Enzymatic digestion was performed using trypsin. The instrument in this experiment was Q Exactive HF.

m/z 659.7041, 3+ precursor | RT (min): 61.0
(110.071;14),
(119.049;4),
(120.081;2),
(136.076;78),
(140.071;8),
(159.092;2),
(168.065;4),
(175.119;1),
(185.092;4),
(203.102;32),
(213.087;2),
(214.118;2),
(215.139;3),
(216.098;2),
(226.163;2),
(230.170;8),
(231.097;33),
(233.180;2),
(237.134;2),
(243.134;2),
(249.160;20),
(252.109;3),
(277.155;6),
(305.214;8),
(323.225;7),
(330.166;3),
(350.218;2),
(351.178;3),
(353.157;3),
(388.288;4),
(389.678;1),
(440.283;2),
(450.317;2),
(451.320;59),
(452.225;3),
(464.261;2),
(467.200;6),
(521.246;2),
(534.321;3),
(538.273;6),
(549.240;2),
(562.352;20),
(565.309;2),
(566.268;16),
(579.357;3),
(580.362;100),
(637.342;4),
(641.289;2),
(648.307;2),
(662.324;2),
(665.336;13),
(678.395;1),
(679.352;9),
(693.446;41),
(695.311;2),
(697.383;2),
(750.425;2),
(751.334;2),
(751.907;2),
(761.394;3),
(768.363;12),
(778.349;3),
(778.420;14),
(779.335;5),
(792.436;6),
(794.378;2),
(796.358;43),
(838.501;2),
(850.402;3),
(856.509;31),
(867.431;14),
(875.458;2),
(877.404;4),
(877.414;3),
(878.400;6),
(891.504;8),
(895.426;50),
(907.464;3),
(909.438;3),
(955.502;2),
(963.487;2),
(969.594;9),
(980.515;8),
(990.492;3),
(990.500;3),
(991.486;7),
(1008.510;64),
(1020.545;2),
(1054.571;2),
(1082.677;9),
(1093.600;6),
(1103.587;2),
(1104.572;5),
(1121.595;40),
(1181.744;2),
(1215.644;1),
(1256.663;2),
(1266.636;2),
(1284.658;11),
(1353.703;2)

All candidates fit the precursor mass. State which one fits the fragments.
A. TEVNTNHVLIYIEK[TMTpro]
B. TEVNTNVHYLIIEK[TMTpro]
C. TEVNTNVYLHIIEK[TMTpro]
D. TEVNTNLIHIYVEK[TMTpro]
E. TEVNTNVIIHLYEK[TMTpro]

A fits best. Tally of matched b and y ions: 15 for A, 9 for B, 7 for C, 5 for D and 7 for E.

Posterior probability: 0.99
Ions assigned: y1 451.32, y1²⁺ 226.16, y2 580.36, y3 693.45, y4 856.51, y5 969.59, y6 1082.68, y7 1181.74, b2 231.10, b3 330.17, b7 796.36, b8 895.43, b9 1008.51, b10 1121.60, b11 1284.66, y2-H2O 562.35, y4-H2O 838.50, b2-H2O 213.09, b6-H2O 641.29, b7-H2O 778.35, b7-NH3 779.34, b7-H2O²⁺ 389.68, b8-H2O 877.41, b8-NH3 878.40, b9-H2O 990.50, b9-NH3 991.49, b10-H2O 1103.59, b10-NH3 1104.57, b11-H2O 1266.64, a2 203.10, a7 768.36, a8 867.43, a9 980.52, a10 1093.60, a11 1256.66, internal-VN 214.12, internal-IE-CO 215.14, internal-NT 216.10, internal-HV 237.13, internal-IE 243.13, internal-IY-CO 249.16, internal-NH 252.11, internal-IY 277.16, internal-HVL 350.22, internal-NHV 351.18, internal-TNH 353.16, internal-TNHV 452.23, internal-NHVL 464.26, internal-NTNH 467.20, immonium H 110.07, immonium Y 136.08, cleaved tag 305.21